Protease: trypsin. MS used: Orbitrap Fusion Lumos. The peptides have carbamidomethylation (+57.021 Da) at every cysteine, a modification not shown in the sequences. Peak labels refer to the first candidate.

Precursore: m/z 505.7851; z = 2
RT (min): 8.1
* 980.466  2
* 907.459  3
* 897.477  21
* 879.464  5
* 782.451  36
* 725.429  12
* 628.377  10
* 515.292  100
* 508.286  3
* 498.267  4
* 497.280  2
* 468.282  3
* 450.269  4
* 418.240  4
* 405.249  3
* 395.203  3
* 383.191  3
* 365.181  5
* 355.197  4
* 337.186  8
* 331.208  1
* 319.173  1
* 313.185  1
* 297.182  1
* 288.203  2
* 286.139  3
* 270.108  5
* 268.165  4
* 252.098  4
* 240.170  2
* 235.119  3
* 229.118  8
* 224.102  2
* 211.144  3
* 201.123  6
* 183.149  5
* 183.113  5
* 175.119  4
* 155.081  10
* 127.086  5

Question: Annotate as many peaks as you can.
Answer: y_1 (175.119); y_3 (331.208); y_4 (418.240); y_5 (515.292); y_6 (628.377); y_7 (725.429); y_8 (782.451); y_9 (897.477); b_2 (229.118); b_3 (286.139); b_4 (383.191); y_5-NH3 (498.267); y_9-H2O (879.464); b_4-H2O (365.181); a_2 (201.123); a_4 (355.197); internal-GP-CO (127.086); internal-GP (155.081); internal-PL-CO (183.149); internal-PL (211.144); internal-GPL (268.165); internal-DGP (270.108)

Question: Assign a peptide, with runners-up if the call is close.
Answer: LDGPLPSGVR
Probability correct: 99%

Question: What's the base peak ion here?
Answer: Ion y_5 is the peak at m/z 515.292: the last 5 residues (PSGVR), charge 1+.

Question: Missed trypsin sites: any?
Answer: No missed cleavages.

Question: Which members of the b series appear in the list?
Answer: b2, b3 and b4.

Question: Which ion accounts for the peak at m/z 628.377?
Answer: Peak m/z 628.377 -> y_6: the last 6 residues (LPSGVR), charge 1+.